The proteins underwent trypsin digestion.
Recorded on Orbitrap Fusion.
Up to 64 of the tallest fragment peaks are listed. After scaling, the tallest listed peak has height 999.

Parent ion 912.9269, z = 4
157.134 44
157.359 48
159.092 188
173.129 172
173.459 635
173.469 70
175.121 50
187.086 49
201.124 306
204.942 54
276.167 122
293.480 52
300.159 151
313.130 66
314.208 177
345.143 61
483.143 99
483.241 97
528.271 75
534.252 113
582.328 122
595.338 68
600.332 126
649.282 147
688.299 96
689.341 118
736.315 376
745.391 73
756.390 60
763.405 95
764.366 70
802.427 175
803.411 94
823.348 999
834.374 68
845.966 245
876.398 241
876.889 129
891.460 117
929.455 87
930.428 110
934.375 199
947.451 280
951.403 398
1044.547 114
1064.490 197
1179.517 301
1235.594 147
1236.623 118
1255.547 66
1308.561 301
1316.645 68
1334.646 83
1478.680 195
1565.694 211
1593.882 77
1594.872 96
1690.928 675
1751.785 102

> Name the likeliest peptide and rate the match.
SILSQAYGATENVADYTLWSGLEDLQSSDEETR, 99%

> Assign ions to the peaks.
159.092: immonium W
173.129: a2+
175.121: y1+
201.124: b2+
276.167: y2+
300.159: int. GLE
314.208: b3+
345.143: int. TEN
534.252: y4+
582.328: b6-H2O+
600.332: b6+
649.282: y5+
736.315: y6+
745.391: b7-H2O+
763.405: b7+
823.348: y7+
876.398: y15++
876.889: y15++ iso1
891.460: b9+
934.375: y8-NH3+
951.403: y8+
1064.490: y9+
1179.517: y10+
1235.594: b12+
1308.561: y11+
1316.645: b13-H2O+
1334.646: b13+
1478.680: y13+
1565.694: y14+
1751.785: y15+